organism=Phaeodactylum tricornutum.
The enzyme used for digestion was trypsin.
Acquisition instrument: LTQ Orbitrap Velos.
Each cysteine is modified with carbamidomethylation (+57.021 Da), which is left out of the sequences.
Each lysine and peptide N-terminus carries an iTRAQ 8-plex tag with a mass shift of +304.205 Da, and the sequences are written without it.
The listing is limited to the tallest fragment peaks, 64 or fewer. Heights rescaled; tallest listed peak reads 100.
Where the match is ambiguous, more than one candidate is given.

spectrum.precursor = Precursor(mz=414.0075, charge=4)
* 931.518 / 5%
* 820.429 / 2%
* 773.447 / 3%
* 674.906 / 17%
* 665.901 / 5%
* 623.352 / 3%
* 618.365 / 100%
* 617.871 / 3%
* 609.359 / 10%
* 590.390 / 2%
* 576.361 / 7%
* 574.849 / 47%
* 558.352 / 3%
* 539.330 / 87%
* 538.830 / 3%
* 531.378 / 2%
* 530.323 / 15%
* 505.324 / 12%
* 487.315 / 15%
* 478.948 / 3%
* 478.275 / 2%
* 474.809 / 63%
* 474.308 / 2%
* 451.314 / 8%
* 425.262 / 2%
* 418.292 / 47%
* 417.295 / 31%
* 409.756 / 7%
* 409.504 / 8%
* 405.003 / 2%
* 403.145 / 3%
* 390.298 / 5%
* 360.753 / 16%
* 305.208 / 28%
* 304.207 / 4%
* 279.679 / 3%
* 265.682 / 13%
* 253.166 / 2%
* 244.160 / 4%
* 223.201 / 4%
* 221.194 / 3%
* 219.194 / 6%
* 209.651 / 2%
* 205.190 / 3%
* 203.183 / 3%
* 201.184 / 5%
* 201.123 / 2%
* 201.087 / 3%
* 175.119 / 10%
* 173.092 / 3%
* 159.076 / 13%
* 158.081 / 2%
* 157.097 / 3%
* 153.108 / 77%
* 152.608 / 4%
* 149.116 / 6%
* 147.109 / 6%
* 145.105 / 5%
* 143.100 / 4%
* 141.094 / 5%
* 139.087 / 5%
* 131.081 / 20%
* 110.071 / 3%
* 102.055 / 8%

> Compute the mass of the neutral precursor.
The expression (m/z − 1.00728) × 4 evaluates to 1652.001 Da.

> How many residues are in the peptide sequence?
Number of residues: 9.

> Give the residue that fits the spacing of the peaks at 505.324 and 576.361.
The gap is 71.037, which matches alanine (A), residue mass 71.037.

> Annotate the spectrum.
y1 175.119; y2^2 304.207; y3^2 360.753; y4^2 417.295; y5^2 474.809; y6^2 539.330; y7^2 574.849; y8^2 618.365; b1 418.292; b2 505.324; b3 576.361; b5 820.429; y2-NH3 590.390; y6-H2O^2 530.323; y8-H2O^2 609.359; b2-H2O 487.315; b3-H2O 558.352; a1 390.298; parent-H2O^4 409.504; parent-NH3^4 409.756; int. SA-CO 131.081; int. SA 159.076; int. AE-CO 173.092; int. AE 201.087; int. SAED 403.145; E immonium 102.055

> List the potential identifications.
{"LSAEDILKR": "secure, 99%"}

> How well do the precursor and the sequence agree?
Calc. m/z 414.0093, error -4.4 ppm.

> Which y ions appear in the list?
y1, y2, y3, y4, y5, y6, y7 and y8.

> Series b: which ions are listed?
b1, b2, b3 and b5.